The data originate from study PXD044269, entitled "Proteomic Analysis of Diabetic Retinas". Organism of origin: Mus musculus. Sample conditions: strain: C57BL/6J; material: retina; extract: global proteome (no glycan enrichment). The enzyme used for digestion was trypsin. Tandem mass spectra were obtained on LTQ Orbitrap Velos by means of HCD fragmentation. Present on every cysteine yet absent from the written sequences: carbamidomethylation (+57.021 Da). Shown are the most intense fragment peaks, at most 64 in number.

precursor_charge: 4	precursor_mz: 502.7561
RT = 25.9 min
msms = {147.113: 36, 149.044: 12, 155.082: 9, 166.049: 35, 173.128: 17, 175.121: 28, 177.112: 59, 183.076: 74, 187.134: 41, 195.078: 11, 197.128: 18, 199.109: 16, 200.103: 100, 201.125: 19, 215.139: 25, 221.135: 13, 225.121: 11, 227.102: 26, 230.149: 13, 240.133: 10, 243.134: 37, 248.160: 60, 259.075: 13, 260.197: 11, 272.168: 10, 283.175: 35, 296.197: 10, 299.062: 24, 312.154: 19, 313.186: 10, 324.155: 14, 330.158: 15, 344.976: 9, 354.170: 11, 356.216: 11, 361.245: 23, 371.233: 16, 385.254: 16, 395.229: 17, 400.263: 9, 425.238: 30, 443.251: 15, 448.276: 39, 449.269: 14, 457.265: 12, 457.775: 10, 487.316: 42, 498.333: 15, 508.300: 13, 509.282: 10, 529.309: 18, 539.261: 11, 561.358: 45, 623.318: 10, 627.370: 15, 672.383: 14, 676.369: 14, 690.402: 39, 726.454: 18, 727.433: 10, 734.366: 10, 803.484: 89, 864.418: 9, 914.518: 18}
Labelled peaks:
y1: 147.11
y2: 248.16
y3: 395.23
b5: 509.28
b8: 864.42
y2-H2O: 230.15
Rank 1: VSGHKEPEPEPPTDLFTK (confidence 0.90)
Modified residues: none | Chemical formula: C90H138N22O30 | Share of listed intensity explained: 10% | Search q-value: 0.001 | Neutral mass: 2006.995 Da | Order not shown by the fragments: V1-K5, E6-E8, P9-L15
Looks chimeric with: AQLELSLTK, 2+, precursor 501.79. Ions: b2 200.10, b3 313.19, y3 361.25, y4 448.28, y5 561.36, y6 690.40, y7 803.48